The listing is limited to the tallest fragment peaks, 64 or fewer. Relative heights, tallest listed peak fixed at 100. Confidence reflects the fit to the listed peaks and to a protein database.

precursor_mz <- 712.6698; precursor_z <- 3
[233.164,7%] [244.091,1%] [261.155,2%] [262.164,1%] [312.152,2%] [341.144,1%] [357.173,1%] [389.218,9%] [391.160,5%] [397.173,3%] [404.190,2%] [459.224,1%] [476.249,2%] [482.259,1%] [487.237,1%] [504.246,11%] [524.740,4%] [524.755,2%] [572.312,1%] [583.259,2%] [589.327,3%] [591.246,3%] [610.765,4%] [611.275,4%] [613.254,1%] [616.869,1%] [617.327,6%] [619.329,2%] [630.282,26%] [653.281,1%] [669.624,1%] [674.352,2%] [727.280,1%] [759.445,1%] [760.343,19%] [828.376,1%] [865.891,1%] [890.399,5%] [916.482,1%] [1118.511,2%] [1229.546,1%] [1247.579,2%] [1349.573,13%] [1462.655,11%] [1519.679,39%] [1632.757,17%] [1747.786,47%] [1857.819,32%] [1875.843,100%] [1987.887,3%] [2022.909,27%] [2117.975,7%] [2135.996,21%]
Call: LFQDLGIEGDRFDPENDR 99%
Modifications: none; Calculated monoisotopic mass: 2134.9920 Da; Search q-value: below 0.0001; Protein's organism: Caulobacter vibrioides
Identified fragments: a2 233.164, int QD 244.091, b2 261.155, int PEN 341.144, int QDL 357.173, b3 389.218, int FQD 391.160, y3 404.190, a4 476.249, b4 504.246, y8++ 524.740, y10++ 610.765, y5-NH3 613.254, b5 617.327, y5 630.282, b6 674.352, y13++ 760.343, y15-NH3++ 865.891, b8 916.482, y11 1349.573, y12 1462.655, y13 1519.679, y14 1632.757, y15 1747.786, y16-H2O 1857.819, y16 1875.843, y17 2022.909, parent 2135.996

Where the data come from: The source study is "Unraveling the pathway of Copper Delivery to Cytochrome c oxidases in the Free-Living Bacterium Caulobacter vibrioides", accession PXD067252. Material from Caulobacter vibrioides NA1000 was analysed. Recorded for this sample: strain: NA1000; material: whole cells. Proteins were cut into peptides with trypsin. Measurements were performed with timsTOF Pro as the instrument.